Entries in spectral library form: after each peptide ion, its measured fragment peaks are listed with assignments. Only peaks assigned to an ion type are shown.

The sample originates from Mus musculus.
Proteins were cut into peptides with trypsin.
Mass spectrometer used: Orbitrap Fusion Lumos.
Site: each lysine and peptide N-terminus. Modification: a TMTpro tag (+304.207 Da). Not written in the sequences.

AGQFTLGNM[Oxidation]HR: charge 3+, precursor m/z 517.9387
561.33 100 b3, 120.08 66 F immonium, 566.28 59 y5-CH4SO, 175.12 46 y1, 630.28 40 y5
679.36 37 y6-CH4SO, 433.27 32 b2, 376.25 26 b1, 708.40 26 b4, 743.36 24 y6
780.41 23 y7-CH4SO, 533.34 16 a3, 809.45 15 b5, 791.44 12 b5-H2O, 305.21 9 cleaved tag
110.07 8 H immonium, 927.48 7 y8-CH4SO, 312.18 6 y2, 158.09 6 y1-NH3, 509.26 6 y4-CH4SO
348.26 5 a1, 573.25 5 y4
ID confidence: 99%